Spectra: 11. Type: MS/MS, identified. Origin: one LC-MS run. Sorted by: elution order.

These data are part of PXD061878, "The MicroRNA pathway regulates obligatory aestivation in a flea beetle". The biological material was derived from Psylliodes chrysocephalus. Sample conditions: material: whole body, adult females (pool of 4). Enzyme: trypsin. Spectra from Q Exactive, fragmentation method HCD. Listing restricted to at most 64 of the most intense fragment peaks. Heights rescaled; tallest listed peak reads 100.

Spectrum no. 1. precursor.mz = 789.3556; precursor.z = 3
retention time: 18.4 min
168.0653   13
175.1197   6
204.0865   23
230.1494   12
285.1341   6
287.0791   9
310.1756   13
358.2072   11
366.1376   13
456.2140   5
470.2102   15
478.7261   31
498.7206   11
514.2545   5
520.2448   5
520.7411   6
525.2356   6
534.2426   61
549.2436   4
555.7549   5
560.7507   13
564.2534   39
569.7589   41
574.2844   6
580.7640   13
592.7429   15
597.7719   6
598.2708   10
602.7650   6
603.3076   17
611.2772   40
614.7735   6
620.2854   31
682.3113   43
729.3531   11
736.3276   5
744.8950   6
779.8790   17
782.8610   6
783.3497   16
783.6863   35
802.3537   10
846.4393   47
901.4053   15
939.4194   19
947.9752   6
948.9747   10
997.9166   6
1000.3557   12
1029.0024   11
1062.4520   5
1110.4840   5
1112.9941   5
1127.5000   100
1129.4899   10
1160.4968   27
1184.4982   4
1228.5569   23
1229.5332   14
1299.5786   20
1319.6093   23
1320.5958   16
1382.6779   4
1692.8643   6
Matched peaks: 1127.5000 [y10]; 534.2426 [b10²⁺]; 569.7589 [b11²⁺]; 611.2772 [b12-H2O²⁺]; 564.2534 [y10²⁺]; 783.6863 [parent-NH3³⁺]; 620.2854 [b12²⁺]; 1319.6093 [b13-NH3]; 1228.5569 [y11]; 1299.5786 [y12]; 939.4194 [b9]; 783.3497 [parent-H2O³⁺]; 901.4053 [y8]; 470.2102 [b9²⁺]; 560.7507 [b11-H2O²⁺]; 310.1756 [y2]; 230.1494 [int TK]; 729.3531 [y6]; 802.3537 [b8]; 614.7735 [y11²⁺]; 997.9166 [y18²⁺]; 525.2356 [b10-H2O²⁺]; 782.8610 [y14²⁺]; 1110.4840 [b21²⁺]
Top hit: AATKEEGDHQATPEGDANSFYK 90%
Mods: none | Calculated monoisotopic mass: 2365.0458 Da | Protein's organism: Psylliodes chrysocephalus | Measured neutral mass: 2365.045 Da | Order taken from the database: A1-K4, E5-D8, P13-E14, G15-D16, A17-F20

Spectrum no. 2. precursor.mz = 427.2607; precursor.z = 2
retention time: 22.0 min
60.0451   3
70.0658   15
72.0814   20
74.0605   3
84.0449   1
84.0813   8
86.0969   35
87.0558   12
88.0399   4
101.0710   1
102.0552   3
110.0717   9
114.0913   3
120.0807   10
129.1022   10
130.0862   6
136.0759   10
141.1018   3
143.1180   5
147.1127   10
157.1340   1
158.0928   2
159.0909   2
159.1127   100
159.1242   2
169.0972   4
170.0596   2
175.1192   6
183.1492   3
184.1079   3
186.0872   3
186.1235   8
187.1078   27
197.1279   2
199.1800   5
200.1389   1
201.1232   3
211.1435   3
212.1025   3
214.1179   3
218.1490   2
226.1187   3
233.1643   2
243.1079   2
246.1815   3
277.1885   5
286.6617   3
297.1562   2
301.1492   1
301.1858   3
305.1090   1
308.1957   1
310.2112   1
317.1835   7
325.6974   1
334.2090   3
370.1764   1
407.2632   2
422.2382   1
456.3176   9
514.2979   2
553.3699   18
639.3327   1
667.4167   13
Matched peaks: 159.1127 [a2]; 86.0969 [imm(L/I)]; 187.1078 [b2]; 72.0814 [imm(V)]; 553.3699 [y5]; 70.0658 [imm(P)]; 667.4167 [y6]; 87.0558 [imm(N)]; 129.1022 [y1-H2O]; 147.1127 [y1]; 456.3176 [y4]; 186.1235 [int VN-CO]; 84.0813 [imm(K-NH3)]; 130.0862 [y1-NH3]; 277.1885 [y5²⁺]; 169.0972 [b2-H2O]; 184.1079 [int NP-CO]; 183.1492 [int PL-CO]; 334.2090 [y6²⁺]; 246.1815 [y2]; 60.0451 [a1]; 214.1179 [int VN]; 211.1435 [int PL]; 212.1025 [int NP]; 407.2632 [int PPLV]; 301.1492 [b3]; 422.2382 [int NPPL]; 308.1957 [int PPL]; 310.2112 [int PLV]; 325.6974 [y6-NH3²⁺]
Top hit: SVNPPLVK 98%
Mods: none | Calculated monoisotopic mass: 852.5069 Da | Protein's organism: Psylliodes chrysocephalus | Measured neutral mass: 852.507 Da | Order taken from the database: S1-V2, P5-L6

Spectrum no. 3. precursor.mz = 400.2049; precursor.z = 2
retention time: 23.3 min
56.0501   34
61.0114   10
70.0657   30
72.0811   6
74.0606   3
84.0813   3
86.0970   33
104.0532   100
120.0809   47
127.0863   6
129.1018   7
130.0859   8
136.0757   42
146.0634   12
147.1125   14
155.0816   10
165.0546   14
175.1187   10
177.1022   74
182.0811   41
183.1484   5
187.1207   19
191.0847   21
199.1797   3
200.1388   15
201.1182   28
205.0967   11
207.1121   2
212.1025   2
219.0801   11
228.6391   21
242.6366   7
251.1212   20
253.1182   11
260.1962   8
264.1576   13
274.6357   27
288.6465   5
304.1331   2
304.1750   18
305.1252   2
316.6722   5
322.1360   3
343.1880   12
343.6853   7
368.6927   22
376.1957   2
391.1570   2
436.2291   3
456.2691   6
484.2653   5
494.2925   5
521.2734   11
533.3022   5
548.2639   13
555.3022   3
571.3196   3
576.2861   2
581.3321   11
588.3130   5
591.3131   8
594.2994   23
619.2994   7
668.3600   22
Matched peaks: 104.0532 [imm(M)]; 120.0809 [imm(F)]; 86.0970 [imm(L/I)]; 668.3600 [y6]; 191.0847 [a2]; 147.1125 [y1]; 219.0801 [b2]; 581.3321 [y5]; 260.1962 [y2]; 130.0859 [y1-NH3]; 129.1018 [y1-H2O]; 494.2925 [y4]; 84.0813 [imm(K-NH3)]
Top hit: MSSSFLK 99%
Mods: none | Calculated monoisotopic mass: 798.3946 Da | Protein's organism: Psylliodes chrysocephalus | Measured neutral mass: 798.395 Da | Order taken from the database: S4-F5

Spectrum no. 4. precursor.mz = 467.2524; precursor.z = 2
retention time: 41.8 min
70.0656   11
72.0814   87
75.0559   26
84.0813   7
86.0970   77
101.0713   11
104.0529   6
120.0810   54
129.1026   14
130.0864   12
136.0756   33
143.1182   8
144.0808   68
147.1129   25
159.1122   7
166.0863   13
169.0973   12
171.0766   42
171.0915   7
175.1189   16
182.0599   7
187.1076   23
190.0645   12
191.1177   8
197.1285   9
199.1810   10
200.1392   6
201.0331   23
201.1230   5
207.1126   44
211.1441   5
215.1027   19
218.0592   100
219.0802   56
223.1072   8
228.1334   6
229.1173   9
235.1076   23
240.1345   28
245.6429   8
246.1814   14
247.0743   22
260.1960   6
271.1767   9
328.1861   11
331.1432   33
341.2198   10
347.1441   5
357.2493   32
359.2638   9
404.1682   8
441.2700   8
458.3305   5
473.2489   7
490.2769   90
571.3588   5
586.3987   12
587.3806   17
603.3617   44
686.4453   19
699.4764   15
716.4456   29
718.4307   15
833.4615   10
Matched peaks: 218.0592 [b2]; 490.2769 [y4]; 86.0970 [imm(L/I)]; 120.0810 [imm(F)]; 603.3617 [y5]; 331.1432 [b3]; 716.4456 [y6]; 175.1189 [y1]; 190.0645 [a2]; 70.0656 [imm(P)]; 245.6429 [y4²⁺]; 473.2489 [y4-NH3]
Top hit: GC[Carbamidomethyl]ILPFAR 98%
Mods: carbamidomethylation on C2 | Calculated monoisotopic mass: 932.4902 Da | Protein's organism: Psylliodes chrysocephalus | Measured neutral mass: 932.490 Da | Order taken from the database: G1-C2, P5-A7

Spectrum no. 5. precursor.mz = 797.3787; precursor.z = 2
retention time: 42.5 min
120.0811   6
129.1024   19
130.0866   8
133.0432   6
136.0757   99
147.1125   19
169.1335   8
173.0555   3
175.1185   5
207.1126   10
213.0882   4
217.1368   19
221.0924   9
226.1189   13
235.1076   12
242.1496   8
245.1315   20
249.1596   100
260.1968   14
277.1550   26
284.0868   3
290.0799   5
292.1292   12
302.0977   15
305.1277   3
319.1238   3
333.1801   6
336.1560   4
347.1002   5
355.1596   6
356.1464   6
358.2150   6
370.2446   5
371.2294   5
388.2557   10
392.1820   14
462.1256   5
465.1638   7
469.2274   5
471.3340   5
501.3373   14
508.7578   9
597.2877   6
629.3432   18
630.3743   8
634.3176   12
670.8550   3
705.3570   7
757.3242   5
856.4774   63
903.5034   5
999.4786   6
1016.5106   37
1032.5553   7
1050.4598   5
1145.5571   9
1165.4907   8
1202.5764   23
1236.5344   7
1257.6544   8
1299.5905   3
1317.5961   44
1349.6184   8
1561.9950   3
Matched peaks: 245.1315 [b2]; 217.1368 [a2]; 147.1125 [y1]; 129.1024 [y1-H2O]; 634.3176 [y5]; 130.0866 [y1-NH3]; 1349.6184 [y12]; 1165.4907 [y10]; 705.3570 [y6]; 1236.5344 [y11]; 120.0811 [imm(F)]; 358.2150 [b3]
Top hit: IMLADSEEAPDFQK 90%
Mods: none | Calculated monoisotopic mass: 1592.7392 Da | Protein's organism: Psylliodes chrysocephalus | Measured neutral mass: 1592.743 Da | Order taken from the database: I1-M2, D5-E8, P10-Q13

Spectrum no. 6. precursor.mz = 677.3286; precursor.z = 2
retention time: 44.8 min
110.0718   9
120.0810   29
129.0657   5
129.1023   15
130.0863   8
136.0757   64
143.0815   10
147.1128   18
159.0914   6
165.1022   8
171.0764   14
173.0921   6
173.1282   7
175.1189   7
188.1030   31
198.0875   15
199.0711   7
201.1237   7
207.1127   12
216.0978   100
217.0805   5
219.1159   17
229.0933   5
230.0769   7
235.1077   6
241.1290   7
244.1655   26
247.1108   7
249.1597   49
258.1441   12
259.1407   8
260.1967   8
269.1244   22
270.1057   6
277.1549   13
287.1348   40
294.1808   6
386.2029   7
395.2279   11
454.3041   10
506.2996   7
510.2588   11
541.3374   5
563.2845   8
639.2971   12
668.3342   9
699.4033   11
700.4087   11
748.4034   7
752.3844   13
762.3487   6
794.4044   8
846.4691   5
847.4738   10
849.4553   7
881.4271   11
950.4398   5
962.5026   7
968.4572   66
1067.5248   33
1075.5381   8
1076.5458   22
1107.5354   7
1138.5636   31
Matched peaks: 216.0978 [b2]; 968.4572 [y8]; 287.1348 [b3]; 1067.5248 [y9]; 188.1030 [a2]; 1138.5636 [y10]; 120.0810 [imm(F)]; 269.1244 [b3-H2O]; 147.1128 [y1]; 198.0875 [b2-H2O]; 129.1023 [y1-H2O]; 277.1549 [y2-NH3]; 752.3844 [y6]; 639.2971 [y5]; 258.1441 [int AVS]; 395.2279 [y3]; 510.2588 [y4]; 881.4271 [y7]; 130.0863 [y1-NH3]; 259.1407 [a3]; 386.2029 [b4]; 199.0711 [b2-NH3]; 270.1057 [b3-NH3]; 294.1808 [y2]; 173.0921 [int TA]; 950.4398 [y8-H2O]; 217.0805 [int SE]
Top hit: NTAVSEIEDTFK 99%
Mods: none | Calculated monoisotopic mass: 1352.6460 Da | Protein's organism: Psylliodes chrysocephalus | Measured neutral mass: 1352.643 Da | Order taken from the database: N1-T2
Probably mixed in: YLNDFSASPLPK/2 at m/z 676.35, with 244.1655 [y2]; 454.3041 [y4]; 541.3374 [y5]; 699.4033 [y7]; 846.4691 [y8]; 1075.5381 [y10]

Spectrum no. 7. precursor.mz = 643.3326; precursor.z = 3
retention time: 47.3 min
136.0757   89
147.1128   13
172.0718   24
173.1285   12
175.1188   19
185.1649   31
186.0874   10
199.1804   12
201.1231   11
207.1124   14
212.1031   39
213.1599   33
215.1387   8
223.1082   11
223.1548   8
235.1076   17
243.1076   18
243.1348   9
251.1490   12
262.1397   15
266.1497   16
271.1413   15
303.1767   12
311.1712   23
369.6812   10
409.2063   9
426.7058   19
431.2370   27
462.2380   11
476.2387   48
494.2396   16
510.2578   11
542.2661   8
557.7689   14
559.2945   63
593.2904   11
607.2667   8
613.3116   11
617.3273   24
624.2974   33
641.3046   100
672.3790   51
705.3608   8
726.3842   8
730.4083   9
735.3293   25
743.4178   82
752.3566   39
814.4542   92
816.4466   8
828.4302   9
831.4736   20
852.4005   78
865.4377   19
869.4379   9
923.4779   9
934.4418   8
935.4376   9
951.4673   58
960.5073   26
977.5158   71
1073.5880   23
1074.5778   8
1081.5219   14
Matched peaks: 641.3046 [b5]; 814.4542 [y7]; 136.0757 [imm(Y)]; 743.4178 [y6]; 852.4005 [b7]; 977.5158 [y8]; 559.2945 [y4]; 951.4673 [b8]; 672.3790 [y5]; 476.2387 [b8²⁺]; 212.1031 [int PN]; 431.2370 [y3]; 311.1712 [int PNV]; 426.7058 [b7²⁺]; 175.1188 [y1]; 235.1076 [int YA]; 494.2396 [b4]; 557.7689 [b9²⁺]; 207.1124 [int YA-CO]; 303.1767 [y2]; 251.1490 [b2]; 613.3116 [a5]; 593.2904 [b10²⁺]; 369.6812 [b6²⁺]; 923.4779 [a8]; 243.1348 [int IE]; 935.4376 [b8-NH3 iso1]; 934.4418 [b8-NH3]; 542.2661 [y4-NH3]; 223.1548 [a2]; 726.3842 [y6-NH3]; 215.1387 [int IE-CO]
Top hit: HIENFPNVYAALQQQR 99%
Mods: none | Calculated monoisotopic mass: 1926.9700 Da | Protein's organism: Psylliodes chrysocephalus | Measured neutral mass: 1926.976 Da | Order taken from the database: H1-I2, E3-N4

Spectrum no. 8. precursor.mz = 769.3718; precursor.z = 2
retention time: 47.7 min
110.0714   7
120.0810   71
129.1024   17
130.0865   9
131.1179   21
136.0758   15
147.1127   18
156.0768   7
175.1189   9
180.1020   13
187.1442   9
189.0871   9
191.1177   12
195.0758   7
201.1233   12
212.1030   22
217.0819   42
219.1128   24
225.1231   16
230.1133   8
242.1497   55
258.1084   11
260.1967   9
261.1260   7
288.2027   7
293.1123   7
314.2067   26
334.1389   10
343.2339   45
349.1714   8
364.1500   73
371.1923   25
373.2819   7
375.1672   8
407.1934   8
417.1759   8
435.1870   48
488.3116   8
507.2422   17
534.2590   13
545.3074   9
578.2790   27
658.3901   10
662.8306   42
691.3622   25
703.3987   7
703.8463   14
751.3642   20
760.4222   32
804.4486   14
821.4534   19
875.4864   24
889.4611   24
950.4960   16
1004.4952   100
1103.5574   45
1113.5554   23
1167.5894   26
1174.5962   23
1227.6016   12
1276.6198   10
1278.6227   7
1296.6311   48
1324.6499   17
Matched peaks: 1004.4952 [y9]; 364.1500 [b3]; 120.0810 [imm(F)]; 435.1870 [b4]; 1103.5574 [y10]; 217.0819 [b2]; 760.4222 [y7]; 889.4611 [y8]; 219.1128 [int FA]; 1174.5962 [y11]; 147.1127 [y1]; 129.1024 [y1-H2O]; 534.2590 [b5]; 191.1177 [int FA-CO]; 334.1389 [int DFA]; 189.0871 [a2]; 130.0865 [y1-NH3]; 260.1967 [y2]; 417.1759 [b4-H2O]; 488.3116 [y4]; 407.1934 [a4]; 703.3987 [y6]; 373.2819 [y3]
Top hit: TDFAVDEGSQDLLK 99%
Mods: none | Calculated monoisotopic mass: 1536.7308 Da | Protein's organism: Psylliodes chrysocephalus | Measured neutral mass: 1536.729 Da | Order taken from the database: T1-D2, S9-Q10
Probably mixed in: IQEYEALLASASDK/2 at m/z 769.39, with 242.1497 [b2]; 349.1714 [y3]; 371.1923 [b3]; 507.2422 [y5]; 578.2790 [y6]; 691.3622 [y7]; 804.4486 [y8]; 875.4864 [y9]; 1167.5894 [y11]; 1296.6311 [y12]

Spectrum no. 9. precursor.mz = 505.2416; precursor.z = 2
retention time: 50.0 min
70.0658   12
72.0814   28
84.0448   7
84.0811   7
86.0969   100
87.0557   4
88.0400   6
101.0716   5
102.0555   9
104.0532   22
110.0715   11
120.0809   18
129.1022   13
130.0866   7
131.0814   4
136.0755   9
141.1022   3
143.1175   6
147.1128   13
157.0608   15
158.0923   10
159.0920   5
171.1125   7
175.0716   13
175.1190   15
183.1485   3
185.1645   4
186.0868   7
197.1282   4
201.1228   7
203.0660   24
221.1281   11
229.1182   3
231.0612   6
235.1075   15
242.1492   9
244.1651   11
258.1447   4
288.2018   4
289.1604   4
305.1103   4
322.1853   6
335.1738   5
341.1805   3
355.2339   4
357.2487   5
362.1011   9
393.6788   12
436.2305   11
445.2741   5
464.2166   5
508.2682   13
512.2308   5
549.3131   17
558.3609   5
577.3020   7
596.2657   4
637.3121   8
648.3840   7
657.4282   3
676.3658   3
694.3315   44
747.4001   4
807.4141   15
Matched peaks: 86.0969 [imm(L/I)]; 694.3315 [y5]; 203.0660 [b2]; 120.0809 [imm(F)]; 807.4141 [y6]; 175.1190 [y1]; 508.2682 [y3]; 175.0716 [a2]; 158.0923 [y1-NH3]; 102.0555 [imm(E)]; 637.3121 [y4]; 201.1228 [int DL-CO]; 84.0448 [imm(E-H2O)]; 171.1125 [int LG]; 322.1853 [y2]; 88.0400 [imm(D)]; 143.1175 [int LG-CO]; 159.0920 [imm(W)]; 229.1182 [int DL]
Top hit: SDLGEWFR 99%
Mods: none | Calculated monoisotopic mass: 1008.4665 Da | Protein's organism: Psylliodes chrysocephalus | Measured neutral mass: 1008.469 Da | Order taken from the database: S1-D2

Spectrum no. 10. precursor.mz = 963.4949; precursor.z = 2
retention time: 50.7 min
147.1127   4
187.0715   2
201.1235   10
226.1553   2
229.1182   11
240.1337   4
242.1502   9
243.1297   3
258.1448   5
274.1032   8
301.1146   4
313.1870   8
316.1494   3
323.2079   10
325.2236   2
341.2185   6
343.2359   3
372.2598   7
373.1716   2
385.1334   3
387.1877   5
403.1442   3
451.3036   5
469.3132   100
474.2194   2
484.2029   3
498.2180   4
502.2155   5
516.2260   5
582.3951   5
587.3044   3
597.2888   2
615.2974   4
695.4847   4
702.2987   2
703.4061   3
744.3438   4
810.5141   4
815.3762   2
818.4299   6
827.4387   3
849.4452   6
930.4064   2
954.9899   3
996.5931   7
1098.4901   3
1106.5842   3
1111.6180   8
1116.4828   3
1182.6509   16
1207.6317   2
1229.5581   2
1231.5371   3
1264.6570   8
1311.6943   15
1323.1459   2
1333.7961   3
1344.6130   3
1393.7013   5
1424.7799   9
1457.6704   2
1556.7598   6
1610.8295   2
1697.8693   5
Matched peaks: 469.3132 [y4]; 1182.6509 [y10]; 1311.6943 [y11]; 229.1182 [b2]; 201.1235 [a2]; 323.2079 [int PPK]; 1424.7799 [y12]; 274.1032 [int ESG]; 1111.6180 [y9]; 372.2598 [y3]; 996.5931 [y8]; 849.4452 [y15²⁺]; 502.2155 [b5]; 387.1877 [int SGEL]; 1697.8693 [y15]; 582.3951 [y5]; 451.3036 [y4-H2O]; 744.3438 [b7]; 810.5141 [y7]; 695.4847 [y6]; 147.1127 [y1]; 615.2974 [b6]; 1098.4901 [b10-H2O]; 954.9899 [parent-NH3²⁺]; 1344.6130 [b12]; 316.1494 [b3]; 403.1442 [int ESGE]; 1116.4828 [b10]; 484.2029 [b5-H2O]; 587.3044 [a6]; 226.1553 [int PK]; 1610.8295 [y14]; 597.2888 [b6-H2O]; 930.4064 [b9]; 1457.6704 [b13]; 187.0715 [int GE]; 815.3762 [b8]; 474.2194 [a5]; 373.1716 [b4]
Top hit: VESGELEADWDLLPPKK 99%
Mods: none | Calculated monoisotopic mass: 1924.9782 Da | Protein's organism: Psylliodes chrysocephalus | Measured neutral mass: 1924.975 Da | Order taken from the database: V1-E2, P15-K16

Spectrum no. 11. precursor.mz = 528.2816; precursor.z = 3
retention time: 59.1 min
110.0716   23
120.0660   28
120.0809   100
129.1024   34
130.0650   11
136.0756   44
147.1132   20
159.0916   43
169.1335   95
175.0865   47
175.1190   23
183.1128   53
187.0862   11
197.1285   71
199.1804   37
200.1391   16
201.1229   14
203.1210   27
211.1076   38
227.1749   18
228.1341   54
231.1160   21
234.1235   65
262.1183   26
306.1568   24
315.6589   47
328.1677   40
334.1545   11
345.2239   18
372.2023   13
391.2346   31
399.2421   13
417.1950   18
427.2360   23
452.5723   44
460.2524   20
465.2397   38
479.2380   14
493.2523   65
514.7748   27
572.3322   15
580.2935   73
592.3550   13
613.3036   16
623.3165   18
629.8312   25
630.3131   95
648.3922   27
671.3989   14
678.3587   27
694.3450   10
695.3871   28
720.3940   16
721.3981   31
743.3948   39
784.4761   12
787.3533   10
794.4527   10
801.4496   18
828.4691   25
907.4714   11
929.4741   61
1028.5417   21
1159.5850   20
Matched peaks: 120.0809 [imm(F)]; 630.3131 [y6]; 169.1335 [int PV-CO]; 580.2935 [y10²⁺]; 197.1285 [int PV]; 493.2523 [y5]; 929.4741 [y8]; 228.1341 [b2]; 315.6589 [y6²⁺]; 452.5723 [y12³⁺]; 159.0916 [imm(W)]; 328.1677 [int PVM]; 743.3948 [y7]; 211.1076 [b2-NH3]; 465.2397 [y8²⁺]; 678.3587 [y12²⁺]; 203.1210 [int VM-CO]; 514.7748 [y9²⁺]; 262.1183 [int GGF]; 629.8312 [y11²⁺]; 175.1190 [y1]; 427.2360 [int PVMV]; 110.0716 [imm(H)]; 231.1160 [int VM]; 1028.5417 [y9]; 1159.5850 [y10]; 417.1950 [int MVW]; 200.1391 [a2]; 372.2023 [y7²⁺]; 399.2421 [int VWI]
Top hit: LNPVMVWIHGGGFR 99%
Mods: none | Calculated monoisotopic mass: 1581.8238 Da | Measured neutral mass: 1581.823 Da | Order taken from the database: L1-N2, G10-F13